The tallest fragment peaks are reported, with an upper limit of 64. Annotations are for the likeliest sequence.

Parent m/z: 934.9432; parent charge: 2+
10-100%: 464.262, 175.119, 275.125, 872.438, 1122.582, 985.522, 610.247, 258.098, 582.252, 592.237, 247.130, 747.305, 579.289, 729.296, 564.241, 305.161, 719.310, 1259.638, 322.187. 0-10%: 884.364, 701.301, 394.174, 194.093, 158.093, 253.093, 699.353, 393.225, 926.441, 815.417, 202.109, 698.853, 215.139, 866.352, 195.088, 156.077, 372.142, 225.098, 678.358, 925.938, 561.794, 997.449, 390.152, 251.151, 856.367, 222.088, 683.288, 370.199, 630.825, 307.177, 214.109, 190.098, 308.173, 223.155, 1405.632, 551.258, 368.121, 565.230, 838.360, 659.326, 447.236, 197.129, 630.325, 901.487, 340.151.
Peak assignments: 175.119 [y1], 322.187 [y2], 393.225 [y3], 464.262 [y4], 579.289 [y5], 678.358 [y6], 815.417 [y7], 872.438 [y8], 985.522 [y9], 1122.582 [y10], 561.794 [y10++], 1259.638 [y11], 630.325 [y11++], 698.853 [y12++], 610.247 [b5], 747.305 [b6], 884.364 [b7], 997.449 [b8], 1405.632 [b12], 158.093 [y1-NH3], 305.161 [y2-NH3], 447.236 [y4-NH3], 340.151 [b3-H2O], 592.237 [b5-H2O], 729.296 [b6-H2O], 866.352 [b7-H2O], 215.139 [a2], 582.252 [a5], 719.310 [a6], 856.367 [a7], 925.938 [p-H2O++], 195.088 [internal GH], 223.155 [internal HL-CO], 225.098 [internal DH-CO], 247.130 [internal HH-CO], 251.151 [internal HL], 253.093 [internal DH], 275.125 [internal HH], 308.173 [internal HLG], 368.121 [internal DDH], 390.152 [internal DHH], 630.825 [y11++ 13C], 699.353 [y12++ 13C], 926.441 [p-H2O++ 13C]
Interpretation: ELDDHHHLGHVDAAFR
Confidence: 99%
Mods: none
Bond coverage: 12 of 15
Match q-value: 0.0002
Residues whose order the peaks leave open: E1-D4

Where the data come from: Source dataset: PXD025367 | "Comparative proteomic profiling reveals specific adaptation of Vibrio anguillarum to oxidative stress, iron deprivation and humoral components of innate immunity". The study examines how the fish pathogen Vibrio anguillarum adapts its proteome to conditions mimicking vibriosis: growth phase, oxidative stress, iron limitation and exposure to salmon serum (complement). Cell pellets and secretomes were profiled by label-free proteomics. Conditions of this sample: organism: Vibrio anguillarum. The peptides result from digestion with trypsin. Spectra were recorded on Q Exactive using HCD fragmentation.